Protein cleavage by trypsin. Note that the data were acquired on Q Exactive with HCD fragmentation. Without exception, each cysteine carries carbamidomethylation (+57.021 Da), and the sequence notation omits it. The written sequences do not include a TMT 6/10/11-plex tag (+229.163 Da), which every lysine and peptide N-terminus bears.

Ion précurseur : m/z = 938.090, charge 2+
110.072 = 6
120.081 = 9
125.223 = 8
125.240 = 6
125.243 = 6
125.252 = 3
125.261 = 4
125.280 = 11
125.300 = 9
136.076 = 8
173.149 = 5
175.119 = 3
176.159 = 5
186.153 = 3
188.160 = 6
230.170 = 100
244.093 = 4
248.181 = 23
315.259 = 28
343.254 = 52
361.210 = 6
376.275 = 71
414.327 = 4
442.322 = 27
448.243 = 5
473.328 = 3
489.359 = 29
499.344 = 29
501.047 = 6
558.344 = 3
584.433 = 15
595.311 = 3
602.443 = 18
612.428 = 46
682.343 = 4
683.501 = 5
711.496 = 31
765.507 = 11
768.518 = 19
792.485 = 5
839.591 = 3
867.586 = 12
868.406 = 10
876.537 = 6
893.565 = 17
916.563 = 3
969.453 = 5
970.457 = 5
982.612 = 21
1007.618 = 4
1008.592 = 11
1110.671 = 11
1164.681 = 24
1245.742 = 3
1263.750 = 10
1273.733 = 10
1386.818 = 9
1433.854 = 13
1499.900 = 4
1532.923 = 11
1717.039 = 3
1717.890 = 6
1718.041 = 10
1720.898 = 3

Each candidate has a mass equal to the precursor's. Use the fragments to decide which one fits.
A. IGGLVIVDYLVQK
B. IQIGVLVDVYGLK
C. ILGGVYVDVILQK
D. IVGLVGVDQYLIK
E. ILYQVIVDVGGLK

Choice D, IVGLVGVDQYLIK. Matching b and y ions: 4 for A, 6 for B, 4 for C, 22 for D and 7 for E.

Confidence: firm
Identified fragments: imm(Y) (136.076), tag ion (230.170), DQ internal (244.093), a1 (315.259), b1 (343.254), y1 (376.275), a2 (414.327), b2 (442.322), y2 (489.359), b3 (499.344), y3-H2O (584.433), y3 (602.443), b4 (612.428), a5 (683.501), b5 (711.496), y4 (765.507), b6 (768.518), a7 (839.591), b7 (867.586), y5-NH3 (876.537), y5 (893.565), b8 (982.612), y6 (1008.592), b9 (1110.671), y8 (1164.681), y9-H2O (1245.742), y9 (1263.750), b10 (1273.733), b11 (1386.818), y11 (1433.854), b12 (1499.900), y12 (1532.923)